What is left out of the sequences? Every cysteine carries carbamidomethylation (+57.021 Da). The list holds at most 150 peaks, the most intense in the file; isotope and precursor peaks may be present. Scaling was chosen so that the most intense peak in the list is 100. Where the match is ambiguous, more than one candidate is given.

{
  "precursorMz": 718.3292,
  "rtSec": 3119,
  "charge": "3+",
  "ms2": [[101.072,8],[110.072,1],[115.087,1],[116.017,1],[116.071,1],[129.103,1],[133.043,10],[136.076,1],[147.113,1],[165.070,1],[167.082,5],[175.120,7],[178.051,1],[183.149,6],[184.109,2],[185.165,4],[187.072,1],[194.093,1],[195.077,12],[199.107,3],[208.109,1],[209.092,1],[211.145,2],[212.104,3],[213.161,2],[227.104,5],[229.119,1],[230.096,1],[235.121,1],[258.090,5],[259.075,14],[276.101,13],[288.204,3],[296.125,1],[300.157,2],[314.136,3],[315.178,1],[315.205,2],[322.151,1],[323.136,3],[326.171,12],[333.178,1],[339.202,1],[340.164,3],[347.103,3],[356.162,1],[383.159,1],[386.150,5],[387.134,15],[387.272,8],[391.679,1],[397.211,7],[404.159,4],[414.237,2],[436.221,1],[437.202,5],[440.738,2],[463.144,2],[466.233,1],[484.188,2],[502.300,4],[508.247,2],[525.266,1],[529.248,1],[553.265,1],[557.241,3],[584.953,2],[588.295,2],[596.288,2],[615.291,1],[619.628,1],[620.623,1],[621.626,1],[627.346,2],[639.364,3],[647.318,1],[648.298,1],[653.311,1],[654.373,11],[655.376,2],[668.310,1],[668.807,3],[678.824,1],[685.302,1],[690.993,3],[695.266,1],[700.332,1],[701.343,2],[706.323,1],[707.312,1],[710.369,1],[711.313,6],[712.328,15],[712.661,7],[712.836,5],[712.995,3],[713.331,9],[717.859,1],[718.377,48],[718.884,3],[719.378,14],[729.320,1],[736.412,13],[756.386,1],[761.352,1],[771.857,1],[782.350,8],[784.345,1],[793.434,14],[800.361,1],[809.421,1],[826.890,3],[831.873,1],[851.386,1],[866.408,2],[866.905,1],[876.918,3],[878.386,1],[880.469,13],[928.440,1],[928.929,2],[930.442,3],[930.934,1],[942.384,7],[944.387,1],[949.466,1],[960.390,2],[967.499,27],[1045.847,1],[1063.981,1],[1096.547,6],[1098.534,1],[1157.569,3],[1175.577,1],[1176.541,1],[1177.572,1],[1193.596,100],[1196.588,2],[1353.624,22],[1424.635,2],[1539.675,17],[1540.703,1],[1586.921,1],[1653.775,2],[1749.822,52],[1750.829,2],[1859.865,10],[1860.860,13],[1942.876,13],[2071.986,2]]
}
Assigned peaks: 175.120 [y1]; 288.204 [y2]; 387.272 [y3]; 502.300 [y4]; 639.364 [y5]; 736.412 [y6]; 793.434 [y7]; 880.469 [y8]; 440.738 [y8^2]; 967.499 [y9]; 1096.547 [y10]; 1193.596 [y11]; 1353.624 [y12]; 1539.675 [y14]; 826.890 [y15^2]; 1749.822 [y16]; 276.101 [b2]; 404.159 [b3]; 729.320 [b6]; 800.361 [b7]; 960.390 [b8]; 1175.577 [y11-H2O]; 588.295 [y11-H2O^2]; 668.310 [y12-H2O^2]; 668.807 [y12-NH3^2]; 761.352 [y14-H2O^2]; 866.408 [y16-H2O^2]; 1859.865 [y17-H2O]; 1860.860 [y17-NH3]; 930.442 [y17-H2O^2]; 212.104 [b2-CH4SO]; 258.090 [b2-H2O]; 259.075 [b2-NH3]; 340.164 [b3-CH4SO]; 386.150 [b3-H2O]; 387.134 [b3-NH3]; 484.188 [b4-NH3]; 596.288 [b5-H2O]; 711.313 [b6-H2O]; 782.350 [b7-H2O]; 942.384 [b8-H2O]; 101.072 [a1]; 712.328 [precursor-H2O^3]; 183.149 [internal PL-CO]; 185.165 [internal VL-CO]; 187.072 [internal DA]; 199.107 [internal PE-CO]; 209.092 [internal PE-H2O]; 211.145 [internal PL]; 213.161 [internal VL]; 227.104 [internal PE]; 229.119 [internal LD]; 235.121 [internal PH]; 296.125 [internal PES-H2O]; 300.157 [internal LDA]; 314.136 [internal PES]; 326.171 [internal PLD]; 339.202 [internal QPL]; 347.103 [internal DAC]; 397.211 [internal PLDA]; 557.241 [internal PLDAC]; 110.072 [imm. H]; 133.043 [imm. C(cam)]; 712.661 [precursor-H2O^3+i]; 712.995 [precursor-H2O^3+2i]; 866.905 [y16-H2O^2+i]; 1750.829 [y16+i]
Putative IDs:
  QM[+15.9949]QPLDACPESSGPHDVLR (99%)
Formula: C88H141N27O32S2 | Calculated monoisotopic mass: 2151.9677 Da | Intensity explained: 72% | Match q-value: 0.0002 | Residues whose order the peaks leave open: Q1-M2

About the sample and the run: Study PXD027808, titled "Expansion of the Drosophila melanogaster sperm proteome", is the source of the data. The specimen is from Drosophila melanogaster. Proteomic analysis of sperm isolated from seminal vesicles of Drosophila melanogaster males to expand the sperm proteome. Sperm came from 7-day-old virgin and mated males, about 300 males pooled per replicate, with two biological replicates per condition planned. The sample: strain: w1118; material: sperm from seminal vesicles; time: 7 days old; medium: cornmeal medium. Digested with trypsin. The mass spectrometer was Q Exactive.